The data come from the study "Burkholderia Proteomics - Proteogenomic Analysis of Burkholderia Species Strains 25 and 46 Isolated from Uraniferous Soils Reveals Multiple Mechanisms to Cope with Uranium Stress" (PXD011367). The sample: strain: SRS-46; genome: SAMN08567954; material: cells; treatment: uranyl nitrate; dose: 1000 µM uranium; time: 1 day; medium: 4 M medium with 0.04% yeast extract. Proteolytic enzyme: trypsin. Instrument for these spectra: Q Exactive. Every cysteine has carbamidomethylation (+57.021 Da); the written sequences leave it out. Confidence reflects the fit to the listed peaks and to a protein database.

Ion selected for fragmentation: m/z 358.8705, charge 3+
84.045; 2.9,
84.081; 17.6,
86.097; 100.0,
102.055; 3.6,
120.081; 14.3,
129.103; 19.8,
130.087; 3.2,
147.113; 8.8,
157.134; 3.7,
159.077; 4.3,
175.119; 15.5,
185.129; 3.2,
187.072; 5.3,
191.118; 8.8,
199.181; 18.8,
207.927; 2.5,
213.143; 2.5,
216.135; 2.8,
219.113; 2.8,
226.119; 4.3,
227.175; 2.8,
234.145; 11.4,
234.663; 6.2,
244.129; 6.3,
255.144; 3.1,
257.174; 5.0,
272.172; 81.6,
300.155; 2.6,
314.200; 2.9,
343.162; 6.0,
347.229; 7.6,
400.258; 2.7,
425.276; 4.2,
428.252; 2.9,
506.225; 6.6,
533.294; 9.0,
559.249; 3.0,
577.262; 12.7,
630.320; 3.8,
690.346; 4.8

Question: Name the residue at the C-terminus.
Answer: R (arginine).

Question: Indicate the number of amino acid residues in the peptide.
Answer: 9 residues.

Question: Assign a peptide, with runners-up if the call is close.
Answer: LIAFDKDPR
Posterior probability: 98%
Runners-up: none

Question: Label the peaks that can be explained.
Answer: 86.097 imm. L/I; 272.172 y2; 199.181 a2; 84.081 imm. K-NH3; 175.119 y1; 120.081 imm. F; 191.118 AF-CO internal; 506.225 FDKD internal; 244.129 DK internal; 630.320 y5; 157.134 IA-CO internal; 185.129 IA internal; 255.144 y2-NH3; 219.113 AF internal; 227.175 b2; 216.135 DK-CO internal